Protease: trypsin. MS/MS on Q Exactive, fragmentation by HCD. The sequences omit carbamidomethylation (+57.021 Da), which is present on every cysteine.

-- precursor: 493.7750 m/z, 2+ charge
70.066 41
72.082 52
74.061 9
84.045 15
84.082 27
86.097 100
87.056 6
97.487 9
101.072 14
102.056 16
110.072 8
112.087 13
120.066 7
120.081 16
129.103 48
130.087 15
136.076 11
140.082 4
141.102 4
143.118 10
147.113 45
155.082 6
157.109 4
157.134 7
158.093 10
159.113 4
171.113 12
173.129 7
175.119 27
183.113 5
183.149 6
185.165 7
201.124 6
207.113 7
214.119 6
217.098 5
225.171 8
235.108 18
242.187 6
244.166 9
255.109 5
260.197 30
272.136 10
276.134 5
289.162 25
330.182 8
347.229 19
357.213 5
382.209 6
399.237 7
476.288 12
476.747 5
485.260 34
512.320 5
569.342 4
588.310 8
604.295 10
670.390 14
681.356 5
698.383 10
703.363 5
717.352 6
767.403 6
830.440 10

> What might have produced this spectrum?
RLELGENR - near certain, 99%

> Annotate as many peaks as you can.
84.045 E-H2O immonium
86.097 L/I immonium
87.056 N immonium
102.056 E immonium
112.087 R-NH3 immonium
157.109 y1-H2O
158.093 y1-NH3
175.119 y1
272.136 y2-NH3
289.162 y2
382.209 b3-NH3
399.237 b3
485.260 parent-NH3 2+
512.320 b4
569.342 b5
588.310 y5
670.390 a6
681.356 b6-NH3
698.383 b6
717.352 y6
830.440 y7

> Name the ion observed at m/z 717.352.
At m/z 717.352: y6, corresponding to the last 6 residues (ELGENR), charge 1+.

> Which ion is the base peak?
The annotation at m/z 86.097 is L/I immonium, which stands for the immonium ion of leucine or isoleucine.

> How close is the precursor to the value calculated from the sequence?
Taking 493.7725 as the calculated m/z, the error equals +5.0 ppm.

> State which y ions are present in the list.
y1, y2, y5, y6 and y7.